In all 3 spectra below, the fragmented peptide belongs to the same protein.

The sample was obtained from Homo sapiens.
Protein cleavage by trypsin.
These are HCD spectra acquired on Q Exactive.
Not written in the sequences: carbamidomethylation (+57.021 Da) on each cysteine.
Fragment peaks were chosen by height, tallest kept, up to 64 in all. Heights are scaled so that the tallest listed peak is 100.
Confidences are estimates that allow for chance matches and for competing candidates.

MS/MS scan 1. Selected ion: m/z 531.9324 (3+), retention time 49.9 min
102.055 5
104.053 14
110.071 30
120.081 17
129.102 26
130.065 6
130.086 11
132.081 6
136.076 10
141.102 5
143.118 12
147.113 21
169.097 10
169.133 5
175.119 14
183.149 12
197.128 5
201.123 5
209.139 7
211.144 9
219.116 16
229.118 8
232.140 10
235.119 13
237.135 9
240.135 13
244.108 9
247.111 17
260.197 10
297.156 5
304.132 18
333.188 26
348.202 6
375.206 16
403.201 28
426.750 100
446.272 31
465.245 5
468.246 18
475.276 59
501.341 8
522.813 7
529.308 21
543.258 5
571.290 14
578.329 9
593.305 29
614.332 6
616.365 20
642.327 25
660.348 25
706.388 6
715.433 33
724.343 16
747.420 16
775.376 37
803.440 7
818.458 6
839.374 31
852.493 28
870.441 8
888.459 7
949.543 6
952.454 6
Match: M[+15.9949]VGVPAALDMM[+15.9949]LTGR
Estimated confidence: 0.98
Peak labels: 104.053: imm M, 175.119: y1, 219.116: a2, 232.140: y2, 240.135: b3-64, 247.111: b2, 297.156: y5(2+), 304.132: b3, 333.188: y3, 375.206: a4, 403.201: b4, 446.272: y4, 468.246: internal-PAALD, 529.308: y5-64, 571.290: b6, 578.329: b7-64, 593.305: y5, 614.332: a7, 642.327: b7, 660.348: y6-64, 724.343: y6, 775.376: y7-64, 839.374: y7, 870.441: b9, 888.459: y8-64, 952.454: y8

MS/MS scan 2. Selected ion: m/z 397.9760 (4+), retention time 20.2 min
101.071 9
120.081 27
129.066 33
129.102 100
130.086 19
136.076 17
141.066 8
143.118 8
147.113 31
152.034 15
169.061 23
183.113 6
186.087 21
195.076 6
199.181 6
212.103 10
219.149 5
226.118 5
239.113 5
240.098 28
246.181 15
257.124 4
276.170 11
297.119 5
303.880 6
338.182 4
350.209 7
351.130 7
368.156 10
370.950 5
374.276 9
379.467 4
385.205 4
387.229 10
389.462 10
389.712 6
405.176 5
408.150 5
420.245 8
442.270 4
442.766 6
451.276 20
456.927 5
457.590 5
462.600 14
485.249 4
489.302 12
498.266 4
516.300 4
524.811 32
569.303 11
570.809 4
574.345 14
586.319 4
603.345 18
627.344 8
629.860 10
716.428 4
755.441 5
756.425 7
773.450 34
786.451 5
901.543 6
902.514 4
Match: GQQQVFKGLNDKVK
Estimated confidence: 0.99
Peak labels: 101.071: imm Q, 120.081: imm F, 129.102: y1-18, 130.086: y1-17, 147.113: y1, 169.061: b2-17, 186.087: b2, 246.181: y2, 257.124: internal-QQ, 276.170: internal-FK, 297.119: b3-17, 350.209: y9(3+), 374.276: y3, 387.229: y7(2+), 442.270: y8-18(2+), 442.766: y8-17(2+), 451.276: y8(2+), 489.302: y4, 516.300: y9-17(2+), 524.811: y9(2+), 574.345: y10(2+), 586.319: y5-17, 603.345: y5, 629.860: y11-17(2+), 716.428: y6, 755.441: y7-18, 756.425: y7-17, 773.450: y7, 901.543: y8

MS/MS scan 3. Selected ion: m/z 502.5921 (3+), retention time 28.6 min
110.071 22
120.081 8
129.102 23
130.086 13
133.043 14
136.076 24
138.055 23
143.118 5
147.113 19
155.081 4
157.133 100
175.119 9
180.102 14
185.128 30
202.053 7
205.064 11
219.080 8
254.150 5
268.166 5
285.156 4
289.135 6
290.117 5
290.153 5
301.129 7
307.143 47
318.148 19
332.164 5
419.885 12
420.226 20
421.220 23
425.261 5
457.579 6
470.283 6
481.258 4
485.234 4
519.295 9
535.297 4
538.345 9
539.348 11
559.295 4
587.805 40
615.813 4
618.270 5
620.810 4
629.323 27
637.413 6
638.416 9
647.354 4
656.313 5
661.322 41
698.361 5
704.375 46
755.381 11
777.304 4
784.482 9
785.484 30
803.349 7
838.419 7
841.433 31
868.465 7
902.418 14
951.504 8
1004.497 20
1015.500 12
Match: ALM[+15.9949]GLYHGQVLCK
Estimated confidence: 0.99
Peak labels: 110.071: imm H, 129.102: y1-18, 130.086: y1-17, 133.043: imm C(cam), 136.076: imm Y, 147.113: y1, 157.133: a2, 185.128: b2, 205.064: internal-M[+15.9949]G, 268.166: b3-64, 285.156: internal-GQV, 289.135: y2-18, 290.117: y2-17, 301.129: internal-YH, 307.143: y2, 318.148: internal-LM[+15.9949]G, 332.164: b3, 420.226: y3, 421.220: y7(2+), 481.258: precursor-64(3+), 485.234: b9-18(2+), 519.295: y4, 559.295: y9(2+), 587.805: y10(2+), 629.323: y11-64(2+), 647.354: y5, 661.322: y11(2+), 704.375: y6, 841.433: y7, 1004.497: y8

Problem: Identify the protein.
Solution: Trifunctional enzyme subunit alpha, mitochondrial (HADHA, P40939).

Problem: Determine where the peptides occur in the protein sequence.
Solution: MVGVPAALDMMLTGR (191-205), ALMGLYHGQVLCK (338-350), GQQQVFKGLNDKVK (400-413).

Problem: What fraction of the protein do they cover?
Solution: Coverage by residue: 42 of 763 (6%).